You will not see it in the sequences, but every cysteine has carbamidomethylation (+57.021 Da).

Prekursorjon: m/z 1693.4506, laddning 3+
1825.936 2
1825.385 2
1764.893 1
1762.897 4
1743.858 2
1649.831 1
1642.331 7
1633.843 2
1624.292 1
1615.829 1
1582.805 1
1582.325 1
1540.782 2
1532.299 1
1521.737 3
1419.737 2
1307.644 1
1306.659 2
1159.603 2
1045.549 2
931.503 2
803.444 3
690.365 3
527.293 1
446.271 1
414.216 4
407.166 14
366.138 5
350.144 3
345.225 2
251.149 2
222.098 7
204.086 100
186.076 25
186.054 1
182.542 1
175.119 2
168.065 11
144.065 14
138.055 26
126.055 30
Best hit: IHYLYLQNNFITELPVESFQNATGLR plus an N-glycan near 1997 Da; its composition is open, taking the precursor as the M+1 isotope peak, probability 90%
Peak assignments: 175.119 is y1 | 345.225 is y3 | 446.271 is y4 | 251.149 is b2 | 414.216 is b3 | 527.293 is b4 | 690.365 is b5 | 803.444 is b6 | 931.503 is b7 | 1045.549 is b8 | 1159.603 is b9 | 1306.659 is b10 | 1419.737 is b11 | 1649.831 is b13 | 1762.897 is b14 | 138.055 is ox HexNAc fragment | 144.065 is ox HexNAc fragment | 168.065 is ox HexNAc-2H2O | 186.076 is ox HexNAc-H2O | 204.086 is ox HexNAc | 366.138 is ox HexHexNAc | 1540.782 is Y0(2+) | 1642.331 is Y1(2+) | 1743.858 is Y2(2+)

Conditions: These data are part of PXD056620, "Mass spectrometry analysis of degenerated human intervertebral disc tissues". Biological source: Homo sapiens. For digestion, trypsin was used. Fragmentation by HCD; spectra measured on Q Exactive HF.